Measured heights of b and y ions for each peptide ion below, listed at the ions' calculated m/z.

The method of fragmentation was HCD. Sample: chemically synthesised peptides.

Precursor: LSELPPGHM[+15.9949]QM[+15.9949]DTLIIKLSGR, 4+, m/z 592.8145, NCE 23
201.123 9 b2
330.166 13 b3
432.257 1 y4
443.250 8 b4
610.318 5 y16³⁺
642.669 100 y17³⁺
680.364 14 y18³⁺
723.378 18 y19³⁺
752.389 15 y20³⁺
914.974 1 y16²⁺
963.500 1 y17²⁺

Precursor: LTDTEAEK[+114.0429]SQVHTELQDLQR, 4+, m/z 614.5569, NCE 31
175.119 19 y1
215.139 49 b2
303.178 13 y2
416.262 32 y3
531.289 45 y4
570.294 22 y9²⁺
619.828 11 y10²⁺
632.657 21 y15³⁺
659.347 30 y5
675.671 12 y16³⁺
683.857 12 y11²⁺
709.354 28 y17³⁺
727.373 100 y12²⁺
747.696 54 y18³⁺
772.431 22 y6
781.379 74 y19³⁺
842.395 15 b14²⁺
848.442 77 y13²⁺
901.474 22 y7
912.964 70 y14²⁺
948.482 100 y15²⁺
1002.521 35 y8
1013.003 42 y16²⁺
1139.580 16 y9

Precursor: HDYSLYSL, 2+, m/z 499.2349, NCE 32
110.071 10 imm. H
132.102 78 y1
219.134 100 y2
253.093 7 b2
382.197 2 y3
416.156 7 b3
433.688 3 b7²⁺
503.188 96 b4
616.273 97 b5
779.336 30 b6
866.368 6 b7

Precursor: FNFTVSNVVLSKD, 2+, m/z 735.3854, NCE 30
262.119 100 b2
349.172 38 y3
409.187 17 b3
462.256 35 y4
510.235 6 b4
561.324 22 y5
609.303 3 b5
660.393 6 y6
774.436 8 y7
861.468 49 y8
909.446 4 b8
960.536 33 y9
1008.515 1 b9
1061.584 39 y10
1208.631 30 b11
1322.695 3 y12

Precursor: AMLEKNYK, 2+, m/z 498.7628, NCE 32
147.113 10 y1
203.085 42 b2
310.176 9 y2
316.169 6 b3
397.724 35 y6²⁺
424.219 28 y3
445.212 2 b4
463.244 39 y7²⁺
552.314 31 y4
681.357 62 y5
687.349 5 b6
794.441 100 y6
850.413 2 b7
925.481 10 y7

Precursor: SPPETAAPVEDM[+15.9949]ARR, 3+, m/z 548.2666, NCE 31
175.119 3 y1
185.092 17 b2
275.150 1 y4²⁺
282.145 2 b3
332.663 1 y5²⁺
495.245 3 y8²⁺
530.764 4 y9²⁺
549.293 3 y4
566.282 5 y10²⁺
616.806 17 y11²⁺
681.328 12 y12²⁺
729.854 100 y13²⁺
989.483 2 y8

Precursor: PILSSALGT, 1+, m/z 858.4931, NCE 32
211.144 100 b2
290.171 6 y3
324.228 72 b3
411.260 45 b4
498.292 23 b5
569.329 91 b6
682.413 30 b7
739.435 7 b8

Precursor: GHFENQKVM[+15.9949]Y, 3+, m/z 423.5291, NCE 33
182.081 33 y1
195.088 100 b2
293.124 2 b5²⁺
329.117 8 y2
342.156 36 b3
421.201 3 b7²⁺
428.185 2 y3
470.735 14 b8²⁺
471.199 18 b4
556.280 9 y4
585.242 11 b5
713.300 17 b6
841.395 4 b7